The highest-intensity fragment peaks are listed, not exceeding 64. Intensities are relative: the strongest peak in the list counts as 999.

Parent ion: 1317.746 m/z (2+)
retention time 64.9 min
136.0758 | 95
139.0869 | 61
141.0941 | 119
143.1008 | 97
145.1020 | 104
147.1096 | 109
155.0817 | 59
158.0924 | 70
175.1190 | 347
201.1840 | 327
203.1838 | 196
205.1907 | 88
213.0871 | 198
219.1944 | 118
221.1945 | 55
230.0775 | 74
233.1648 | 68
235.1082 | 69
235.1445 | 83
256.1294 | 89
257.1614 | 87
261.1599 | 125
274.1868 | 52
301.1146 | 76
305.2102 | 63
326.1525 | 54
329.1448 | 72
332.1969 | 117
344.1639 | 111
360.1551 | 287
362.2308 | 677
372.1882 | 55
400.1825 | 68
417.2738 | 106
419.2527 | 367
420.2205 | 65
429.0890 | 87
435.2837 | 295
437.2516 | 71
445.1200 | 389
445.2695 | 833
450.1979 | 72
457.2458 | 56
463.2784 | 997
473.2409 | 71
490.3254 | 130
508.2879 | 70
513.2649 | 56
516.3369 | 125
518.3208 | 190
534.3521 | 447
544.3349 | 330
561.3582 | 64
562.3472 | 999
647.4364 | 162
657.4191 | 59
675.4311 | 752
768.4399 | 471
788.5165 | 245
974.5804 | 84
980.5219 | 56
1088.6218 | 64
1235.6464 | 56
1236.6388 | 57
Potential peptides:
1. (+304.21)-GTVLLADNVIVPGTPDFLAYVR	99%
Modifications: an iTRAQ 8-plex tag on the N-terminus; Cleavages seen: 14 of 21; From protein: Catechol O-methyltransferase (Comt, P22734); Residues: 206-227; Precursor neutral mass: 2633.477 Da; Order taken from the database: A6-D7, V9-V11, P12-T14, P15-D16, F17-L18
Annotated peaks: 562.3472 b3; 463.2784 b2; 445.2695 b2-H2O; 675.4311 b4; 362.2308 b1; 768.4399 y6; 534.3521 a3; 175.1190 y1; 544.3349 b3-H2O; 435.2837 a2; 360.1551 PDF internal; 788.5165 b5; 213.0871 PD internal; 647.4364 a4; 261.1599 FL internal; 332.1969 FLA internal; 136.0758 imm. Y; 256.1294 PGT internal; 257.1614 y2-NH3; 974.5804 b7; 301.1146 ADN internal; 230.0775 DN internal; 329.1448 DNV internal; 437.2516 y3; 473.2409 PDFL internal; 508.2879 y4; 158.0924 y1-NH3; 235.1082 AY internal; 233.1648 FL-CO internal; 400.1825 ADNV internal; 420.2205 y3-NH3; 1088.6218 b8; 305.2102 intact tag; 155.0817 PG internal; 657.4191 b4-H2O; 1236.6388 y11 13C; 1235.6464 y11; 980.5219 y8; 274.1868 y2

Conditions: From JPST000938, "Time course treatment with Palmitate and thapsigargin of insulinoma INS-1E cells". The sample was prepared from Rattus rattus. The sample: material: INS-1E insulinoma cells; strain: INS-1E. Digest: trypsin. Instrument = LTQ Orbitrap Velos; fragmentation = HCD.